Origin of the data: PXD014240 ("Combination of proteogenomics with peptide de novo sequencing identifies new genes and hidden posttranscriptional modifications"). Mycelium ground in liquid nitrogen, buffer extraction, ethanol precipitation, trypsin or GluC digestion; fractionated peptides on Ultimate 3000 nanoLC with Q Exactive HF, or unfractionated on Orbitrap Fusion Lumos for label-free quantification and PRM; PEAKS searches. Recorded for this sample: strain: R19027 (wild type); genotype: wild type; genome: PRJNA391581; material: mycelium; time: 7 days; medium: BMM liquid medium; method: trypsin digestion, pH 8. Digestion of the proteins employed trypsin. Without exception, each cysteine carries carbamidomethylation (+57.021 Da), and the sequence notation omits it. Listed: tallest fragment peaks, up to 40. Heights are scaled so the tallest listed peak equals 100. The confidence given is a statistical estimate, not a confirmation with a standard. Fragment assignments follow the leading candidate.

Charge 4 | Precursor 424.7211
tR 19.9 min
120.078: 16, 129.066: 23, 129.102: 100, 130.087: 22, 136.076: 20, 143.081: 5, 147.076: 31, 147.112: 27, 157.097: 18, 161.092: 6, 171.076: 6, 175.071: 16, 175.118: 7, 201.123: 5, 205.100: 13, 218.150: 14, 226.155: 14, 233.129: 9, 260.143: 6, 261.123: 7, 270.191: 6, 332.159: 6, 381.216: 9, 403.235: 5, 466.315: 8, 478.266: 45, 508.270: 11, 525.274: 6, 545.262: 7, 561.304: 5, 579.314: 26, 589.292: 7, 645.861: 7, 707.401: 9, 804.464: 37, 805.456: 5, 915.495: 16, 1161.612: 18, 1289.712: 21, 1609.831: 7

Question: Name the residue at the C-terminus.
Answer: Lysine [K].

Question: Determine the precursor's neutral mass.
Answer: That works out to 1694.855 Da: (m/z − 1.00728) × 4.

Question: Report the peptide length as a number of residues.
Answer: Residues: 15.

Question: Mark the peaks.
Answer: 129.102 [y1-H2O], 478.266 [y4], 804.464 [y7], 147.076 [a2], 147.112 [y1], 579.314 [y5], 130.087 [y1-NH3], 1289.712 [y11], 136.076 [imm(Y)], 1161.612 [y10], 915.495 [y8-H2O], 175.071 [b2], 218.150 [y2], 226.155 [int PK], 707.401 [y6], 233.129 [int PY-CO], 381.216 [y3], 261.123 [int PY], 332.159 [int PYA], 260.143 [int MK], 201.123 [y2-NH3], 561.304 [y5-H2O]

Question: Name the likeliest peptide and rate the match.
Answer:
- SSTMKIDEPKTPYAK (confidence 99%)

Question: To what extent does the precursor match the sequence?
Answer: Calculation gives m/z 424.7210, hence an error of +0.2 ppm.

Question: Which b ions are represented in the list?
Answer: b2.

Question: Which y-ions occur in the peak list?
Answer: y1, y2, y3, y4, y5, y6, y7, y10 and y11.